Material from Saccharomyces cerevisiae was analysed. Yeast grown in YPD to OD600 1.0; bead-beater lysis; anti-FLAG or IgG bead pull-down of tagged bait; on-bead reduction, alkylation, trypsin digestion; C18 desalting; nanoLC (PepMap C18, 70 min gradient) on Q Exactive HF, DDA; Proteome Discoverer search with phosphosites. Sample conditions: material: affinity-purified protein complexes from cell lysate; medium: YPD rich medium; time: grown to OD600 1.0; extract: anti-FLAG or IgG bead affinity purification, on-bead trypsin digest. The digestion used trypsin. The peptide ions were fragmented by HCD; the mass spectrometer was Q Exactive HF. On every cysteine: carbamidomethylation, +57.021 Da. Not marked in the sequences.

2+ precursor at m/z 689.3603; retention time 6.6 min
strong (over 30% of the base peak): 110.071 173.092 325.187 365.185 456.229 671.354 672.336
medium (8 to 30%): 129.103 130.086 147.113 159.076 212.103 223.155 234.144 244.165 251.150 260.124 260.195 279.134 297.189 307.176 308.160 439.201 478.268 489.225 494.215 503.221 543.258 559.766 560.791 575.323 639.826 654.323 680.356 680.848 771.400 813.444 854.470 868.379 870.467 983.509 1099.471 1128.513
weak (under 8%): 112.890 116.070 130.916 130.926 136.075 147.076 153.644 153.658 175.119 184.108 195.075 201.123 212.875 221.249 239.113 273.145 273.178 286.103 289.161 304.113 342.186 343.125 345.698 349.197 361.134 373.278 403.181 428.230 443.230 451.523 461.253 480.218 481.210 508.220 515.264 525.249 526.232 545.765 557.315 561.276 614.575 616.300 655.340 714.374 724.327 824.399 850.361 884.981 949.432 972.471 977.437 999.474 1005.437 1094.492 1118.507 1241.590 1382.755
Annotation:
- immonium H, 110.071
- a2, 129.103
- y1-NH3, 130.086
- y1, 147.113
- y2, 260.195
- y3, 373.278
- b9-H2O++, 494.215
- b9++, 503.221
- b10++, 559.766
- y9++, 560.791
- b11++, 616.300
- y11++, 639.826
- prec-H2O++, 680.356
- prec-NH3++, 680.848
- b8-H2O, 850.361
- y7, 854.470
- b8, 868.379
- a9, 977.437
- y8, 983.509
- b9, 1005.437
- b10, 1118.507
Best match: VGTHEENTHLIK (prob. 99%)
Source protein: Histidinol-phosphate aminotransferase (HIS5, P07172); Species: Saccharomyces cerevisiae; Precursor neutral mass: 1376.706 Da; Cleavage: one end was not made by the enzyme